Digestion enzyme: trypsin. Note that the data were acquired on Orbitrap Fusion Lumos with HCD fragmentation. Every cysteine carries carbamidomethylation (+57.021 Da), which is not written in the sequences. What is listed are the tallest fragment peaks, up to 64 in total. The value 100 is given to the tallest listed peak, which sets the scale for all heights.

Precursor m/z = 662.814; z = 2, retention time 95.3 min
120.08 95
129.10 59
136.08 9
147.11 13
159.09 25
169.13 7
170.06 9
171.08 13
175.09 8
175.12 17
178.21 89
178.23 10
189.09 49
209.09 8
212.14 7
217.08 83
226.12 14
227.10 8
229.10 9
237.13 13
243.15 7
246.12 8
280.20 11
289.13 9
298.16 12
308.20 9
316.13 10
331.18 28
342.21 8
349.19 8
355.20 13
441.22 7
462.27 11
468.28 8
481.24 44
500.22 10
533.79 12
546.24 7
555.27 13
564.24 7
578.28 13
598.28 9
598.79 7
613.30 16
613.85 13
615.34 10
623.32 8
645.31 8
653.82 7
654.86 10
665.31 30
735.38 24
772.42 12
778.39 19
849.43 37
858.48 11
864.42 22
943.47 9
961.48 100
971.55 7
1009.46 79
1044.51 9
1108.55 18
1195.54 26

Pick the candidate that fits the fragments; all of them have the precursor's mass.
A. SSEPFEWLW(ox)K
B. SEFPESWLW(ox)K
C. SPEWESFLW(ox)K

Pick B, SEFPESWLW(ox)K. b and y ions matched: 3 for A, 9 for B and 4 for C.

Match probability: 90%
Fragment annotation: 120.08 -> imm. F | 129.10 -> y1-H2O | 147.11 -> y1 | 159.09 -> imm. W | 189.09 -> a2 | 217.08 -> b2 | 331.18 -> y2-H2O | 349.19 -> y2 | 462.27 -> y3 | 481.24 -> y7²⁺ | 500.22 -> internal-PESW | 613.30 -> internal-PESWL | 735.38 -> y5 | 864.42 -> y6 | 943.47 -> y7-H2O | 961.48 -> y7 | 1108.55 -> y8